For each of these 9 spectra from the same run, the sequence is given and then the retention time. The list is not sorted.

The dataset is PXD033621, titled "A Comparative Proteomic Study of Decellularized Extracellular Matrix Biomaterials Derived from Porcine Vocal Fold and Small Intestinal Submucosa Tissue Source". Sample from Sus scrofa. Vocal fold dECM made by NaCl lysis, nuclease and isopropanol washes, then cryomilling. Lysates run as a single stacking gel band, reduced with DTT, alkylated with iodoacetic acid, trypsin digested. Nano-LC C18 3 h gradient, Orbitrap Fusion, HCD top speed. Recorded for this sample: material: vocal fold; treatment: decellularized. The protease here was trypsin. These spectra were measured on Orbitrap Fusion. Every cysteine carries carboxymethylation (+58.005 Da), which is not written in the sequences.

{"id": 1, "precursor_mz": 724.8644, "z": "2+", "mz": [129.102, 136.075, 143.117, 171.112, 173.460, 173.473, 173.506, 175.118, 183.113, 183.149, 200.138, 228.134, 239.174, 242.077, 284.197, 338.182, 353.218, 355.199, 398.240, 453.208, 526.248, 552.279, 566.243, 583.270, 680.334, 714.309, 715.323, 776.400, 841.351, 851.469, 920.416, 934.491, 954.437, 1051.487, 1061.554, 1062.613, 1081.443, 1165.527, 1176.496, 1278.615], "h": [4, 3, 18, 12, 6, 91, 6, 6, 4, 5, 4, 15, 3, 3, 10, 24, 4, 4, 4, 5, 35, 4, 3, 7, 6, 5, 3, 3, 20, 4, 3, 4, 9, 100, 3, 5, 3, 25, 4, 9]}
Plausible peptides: {"AVLNPLCQVDYR": "almost certain, 99%"}
Peak annotations: y_1 175.118, y_2 338.182, y_3 453.208, y_4 552.279, y_5 680.334, y_6 841.351, y_7 954.437, y_8 1051.487, y_8 2+ 526.248, y_9 1165.527, y_9 2+ 583.270, y_10 1278.615, b_2 171.112, b_3 284.197, b_4 398.240, a_2 143.117, internal LN-CO 200.138, internal LN 228.134, internal PLCQVD 714.309, imm. Y 136.075
Eluted at 80.7 min

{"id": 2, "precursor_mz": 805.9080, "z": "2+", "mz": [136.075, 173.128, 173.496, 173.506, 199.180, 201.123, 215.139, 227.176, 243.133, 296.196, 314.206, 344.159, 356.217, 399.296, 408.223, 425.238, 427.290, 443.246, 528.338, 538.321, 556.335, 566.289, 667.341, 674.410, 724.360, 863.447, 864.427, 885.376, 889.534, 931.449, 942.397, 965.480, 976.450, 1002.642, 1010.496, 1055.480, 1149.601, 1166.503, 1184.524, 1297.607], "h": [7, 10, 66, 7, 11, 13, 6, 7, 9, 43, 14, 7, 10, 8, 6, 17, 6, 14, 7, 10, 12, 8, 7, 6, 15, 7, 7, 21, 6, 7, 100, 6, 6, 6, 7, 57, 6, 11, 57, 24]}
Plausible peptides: {"LSLLELGCGTGTNFK": "almost certain, 99%"}
Peak annotations: y_3 408.223, y_5 566.289, y_6 667.341, y_7 724.360, y_8 885.376, y_9 942.397, y_10 1055.480, y_11 1184.524, y_12 1297.607, b_2 201.123, b_3 314.206, b_4 427.290, b_5 556.335, y_11-H2O 1166.503, b_3-H2O 296.196, b_5-H2O 538.321, a_2 173.128, a_4 399.296, a_5 528.338, internal LL-CO 199.180, internal LE-CO 215.139, internal LL 227.176, internal LE 243.133, internal LLE 356.217, internal SLLE 443.246
Eluted at 100.0 min

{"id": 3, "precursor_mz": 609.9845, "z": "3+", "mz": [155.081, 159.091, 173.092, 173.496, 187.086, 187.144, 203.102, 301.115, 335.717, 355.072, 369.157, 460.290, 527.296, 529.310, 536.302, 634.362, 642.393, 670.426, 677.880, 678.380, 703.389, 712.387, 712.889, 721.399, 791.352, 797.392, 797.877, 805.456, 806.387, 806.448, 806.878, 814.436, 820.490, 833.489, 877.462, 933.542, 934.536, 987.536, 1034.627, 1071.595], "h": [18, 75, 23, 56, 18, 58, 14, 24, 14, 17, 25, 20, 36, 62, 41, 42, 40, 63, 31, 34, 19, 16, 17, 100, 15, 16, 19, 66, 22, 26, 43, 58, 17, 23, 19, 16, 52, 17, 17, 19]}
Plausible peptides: {"EAWSSPVHTYPLLATR": "almost certain, 99%"}
Peak annotations: y_4 460.290, y_6 670.426, y_6 2+ 335.717, y_7 833.489, y_8 934.536, y_9 1071.595, y_9 2+ 536.302, y_11 2+ 634.362, y_12 2+ 677.880, y_13 2+ 721.399, y_14 2+ 814.436, y_9-H2O 2+ 527.296, y_13-H2O 2+ 712.387, y_13-NH3 2+ 712.889, b_3-H2O 369.157, a_2 173.092, imm. W 159.091, y_12 2+ isotope 678.380
Likely interfering peptide: DANLYISGLPR, 2+, precursor 609.83. Ions: b_3 301.115, y_5 529.310, y_6 642.393, y_7 805.456
Eluted at 75.5 min

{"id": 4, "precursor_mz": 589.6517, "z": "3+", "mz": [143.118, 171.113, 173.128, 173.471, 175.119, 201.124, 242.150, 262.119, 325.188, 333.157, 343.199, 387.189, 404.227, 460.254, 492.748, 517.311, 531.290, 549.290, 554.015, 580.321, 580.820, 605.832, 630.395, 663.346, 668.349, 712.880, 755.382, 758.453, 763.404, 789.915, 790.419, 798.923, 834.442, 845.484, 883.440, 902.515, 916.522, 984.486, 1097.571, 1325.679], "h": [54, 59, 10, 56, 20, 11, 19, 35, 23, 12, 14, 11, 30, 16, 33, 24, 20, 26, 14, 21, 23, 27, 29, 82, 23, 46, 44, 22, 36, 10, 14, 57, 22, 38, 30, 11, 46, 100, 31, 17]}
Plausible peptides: {"VAATVDLITQSHAGLDR": "almost certain, 99%"}
Peak annotations: y_1 175.119, y_4 460.254, y_5 531.290, y_6 668.349, y_7 755.382, y_8 883.440, y_9 984.486, y_9 2+ 492.748, y_10 1097.571, y_10 2+ 549.290, y_11 2+ 605.832, y_12 1325.679, y_12 2+ 663.346, y_13 2+ 712.880, y_14 2+ 763.404, y_15 2+ 798.923, y_16 2+ 834.442, b_2 171.113, b_3 242.150, b_4 343.199, y_15-H2O 2+ 789.915, b_4-H2O 325.188, a_2 143.118, internal TV-CO 173.128, internal TV 201.124, internal ATVD 387.189, y_15-H2O 2+ isotope 790.419
Eluted at 58.6 min

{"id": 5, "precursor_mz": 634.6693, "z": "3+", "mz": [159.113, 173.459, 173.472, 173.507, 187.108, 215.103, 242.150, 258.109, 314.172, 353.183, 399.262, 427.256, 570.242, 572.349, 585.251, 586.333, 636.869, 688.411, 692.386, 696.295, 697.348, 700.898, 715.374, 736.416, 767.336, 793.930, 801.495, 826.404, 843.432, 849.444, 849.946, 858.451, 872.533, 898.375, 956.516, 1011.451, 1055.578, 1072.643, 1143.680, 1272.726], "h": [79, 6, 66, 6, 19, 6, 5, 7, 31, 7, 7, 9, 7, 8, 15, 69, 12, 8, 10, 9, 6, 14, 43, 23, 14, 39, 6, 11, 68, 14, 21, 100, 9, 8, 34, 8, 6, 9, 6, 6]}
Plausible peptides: {"SVEDAQEASLALTQRGVK": "almost certain, 99%"}
Peak annotations: y_6 688.411, y_7 801.495, y_8 872.533, y_10 1072.643, y_11 1143.680, y_11 2+ 572.349, y_12 1272.726, y_12 2+ 636.869, y_13 2+ 700.898, y_14 2+ 736.416, y_15 2+ 793.930, y_16 2+ 858.451, b_2 187.108, y_13-NH3 2+ 692.386, y_16-H2O 2+ 849.444, a_2 159.113, internal QE 258.109, internal LALT 399.262, y_16-H2O 2+ isotope 849.946
Eluted at 50.2 min

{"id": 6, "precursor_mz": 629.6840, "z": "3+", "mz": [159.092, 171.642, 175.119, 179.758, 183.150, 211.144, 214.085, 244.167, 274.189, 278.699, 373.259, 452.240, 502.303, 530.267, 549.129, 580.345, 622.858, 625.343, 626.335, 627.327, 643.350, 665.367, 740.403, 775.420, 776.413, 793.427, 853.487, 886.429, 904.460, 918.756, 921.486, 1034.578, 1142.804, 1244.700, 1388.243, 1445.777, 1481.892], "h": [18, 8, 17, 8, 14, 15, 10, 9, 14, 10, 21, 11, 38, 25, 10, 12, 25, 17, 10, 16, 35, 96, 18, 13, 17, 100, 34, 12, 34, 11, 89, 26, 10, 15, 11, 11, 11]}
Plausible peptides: {"WTELLPLLQQYEVVR": "almost certain, 99%"}
Peak annotations: y_1 175.119, y_2 274.189, y_3 373.259, y_4 502.303, y_5 665.367, y_6 793.427, y_7 921.486, y_8 1034.578, y_10 1244.700, y_10 2+ 622.858, b_4 530.267, b_5 643.350, b_6 740.403, b_7 853.487, y_6-H2O 775.420, y_7-NH3 904.460, y_7-H2O 2+ 452.240, b_5-H2O 625.343, internal LP-CO 183.150, internal LP 211.144, internal PLLQQ 580.345, imm. W 159.092
Eluted at 131.1 min

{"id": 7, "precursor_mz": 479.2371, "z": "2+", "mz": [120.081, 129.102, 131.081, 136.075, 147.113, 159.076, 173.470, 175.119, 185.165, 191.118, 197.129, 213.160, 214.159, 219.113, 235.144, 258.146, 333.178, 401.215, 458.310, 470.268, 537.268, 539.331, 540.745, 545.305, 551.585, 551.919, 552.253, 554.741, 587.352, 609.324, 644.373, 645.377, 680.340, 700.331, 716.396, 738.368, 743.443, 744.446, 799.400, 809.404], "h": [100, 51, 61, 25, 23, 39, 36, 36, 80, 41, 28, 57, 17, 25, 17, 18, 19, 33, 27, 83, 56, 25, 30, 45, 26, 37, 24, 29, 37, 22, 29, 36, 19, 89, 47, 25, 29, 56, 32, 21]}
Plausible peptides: {"SAVYGFADK": "almost certain, 99%"}
Peak annotations: y_1 147.113, y_3 333.178, y_5 537.268, y_6 700.331, y_7 799.400, b_2 159.076, b_3 258.146, y_1-H2O 129.102, a_2 131.081, imm. F 120.081, imm. Y 136.075
Eluted at 37.0 min

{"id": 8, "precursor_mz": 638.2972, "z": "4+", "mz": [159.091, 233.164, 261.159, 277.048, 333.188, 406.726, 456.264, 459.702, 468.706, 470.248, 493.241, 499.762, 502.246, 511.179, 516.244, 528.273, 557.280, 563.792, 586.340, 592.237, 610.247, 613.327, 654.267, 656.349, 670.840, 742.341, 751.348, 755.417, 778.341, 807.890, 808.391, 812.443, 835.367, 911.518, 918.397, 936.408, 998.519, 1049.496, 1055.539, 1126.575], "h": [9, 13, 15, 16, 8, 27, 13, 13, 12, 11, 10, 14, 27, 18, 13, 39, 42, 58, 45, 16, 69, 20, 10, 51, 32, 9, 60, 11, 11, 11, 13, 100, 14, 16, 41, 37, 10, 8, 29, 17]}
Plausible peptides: {"EDHEVPAGTLCDVAGWGVVSHTGR": "almost certain, 99%"}
Peak annotations: y_3 333.188, y_4 470.248, y_5 557.280, y_6 656.349, y_7 755.417, y_8 812.443, y_8 2+ 406.726, y_9 998.519, y_9 2+ 499.762, y_10 1055.539, y_10 2+ 528.273, y_11 1126.575, y_11 2+ 563.792, y_12 2+ 613.327, y_13 2+ 670.840, y_14 2+ 751.348, y_15 2+ 807.890, b_4 511.179, b_5 610.247, b_7 778.341, b_8 835.367, b_9 936.408, b_9 2+ 468.706, b_10 1049.496, y_14-H2O 2+ 742.341, b_5-H2O 592.237, b_9-H2O 918.397, b_9-H2O 2+ 459.702, b_10-H2O 2+ 516.244, b_12-H2O 2+ 654.267, internal CD 277.048, imm. W 159.091, y_15 2+ isotope 808.391
Eluted at 79.1 min

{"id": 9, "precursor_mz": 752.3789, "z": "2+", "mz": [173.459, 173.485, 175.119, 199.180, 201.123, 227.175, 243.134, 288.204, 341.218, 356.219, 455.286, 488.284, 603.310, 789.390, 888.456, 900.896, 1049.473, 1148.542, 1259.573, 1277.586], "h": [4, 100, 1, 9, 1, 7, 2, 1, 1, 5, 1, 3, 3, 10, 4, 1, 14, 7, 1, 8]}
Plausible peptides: {"ILEVCVWDAELR": "almost certain, 99%"}
Peak annotations: y_1 175.119, y_2 288.204, y_4 488.284, y_5 603.310, y_6 789.390, y_7 888.456, y_8 1049.473, y_9 1148.542, y_10 1277.586, b_2 227.175, b_3 356.219, b_4 455.286, y_10-H2O 1259.573, a_2 199.180, internal LE 243.134
Eluted at 109.2 min